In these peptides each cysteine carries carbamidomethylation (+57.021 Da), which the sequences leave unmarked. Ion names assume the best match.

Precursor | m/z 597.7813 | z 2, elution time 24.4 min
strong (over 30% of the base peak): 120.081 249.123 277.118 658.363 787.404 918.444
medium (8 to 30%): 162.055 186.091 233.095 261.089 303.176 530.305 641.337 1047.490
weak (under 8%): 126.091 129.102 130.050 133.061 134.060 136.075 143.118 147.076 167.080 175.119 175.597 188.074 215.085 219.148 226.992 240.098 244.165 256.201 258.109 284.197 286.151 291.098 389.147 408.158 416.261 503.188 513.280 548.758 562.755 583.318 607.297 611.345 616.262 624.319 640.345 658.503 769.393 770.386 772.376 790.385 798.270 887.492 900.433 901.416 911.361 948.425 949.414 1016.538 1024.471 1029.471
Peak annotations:
* 120.081 = F immonium
* 130.050 = y1-NH3
* 147.076 = y1
* 233.095 = int. EM-CO
* 240.098 = int. EQ-H2O
* 249.123 = a2
* 258.109 = int. EQ
* 261.089 = int. EM
* 277.118 = b2
* 286.151 = y2-NH3
* 303.176 = y2
* 389.147 = int. MEQ
* 408.158 = b3
* 416.261 = y3
* 503.188 = int. MEQN
* 513.280 = y4-NH3
* 530.305 = y4
* 641.337 = y5-NH3
* 658.363 = y5
* 769.393 = y6-H2O
* 787.404 = y6
* 900.433 = y7-H2O
* 901.416 = y7-NH3
* 918.444 = y7
* 1029.471 = y8-H2O
* 1047.490 = y8
Candidate: FEMEQNLRQ
Match confidence: 0.99
Mods: none
Chemical formula: C50H79N15O17S
Monoisotopic mass: 1193.5499 Da
Share of listed intensity explained: 78%
Bond coverage: 8 of 8
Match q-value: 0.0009
Protein: Keratin, type I cytoskeletal 9 (KRT9, P35527)
Organism: Homo sapiens
Precursor neutral mass: 1193.548 Da

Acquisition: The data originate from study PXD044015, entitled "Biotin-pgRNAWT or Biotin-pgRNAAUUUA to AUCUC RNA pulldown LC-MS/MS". The sample is from Homo sapiens. The sample: material: cell lysate; extract: RNA pulldown eluate (biotinylated pgRNA bait). Digested with trypsin. Instrument: Orbitrap Exploris 480, HCD.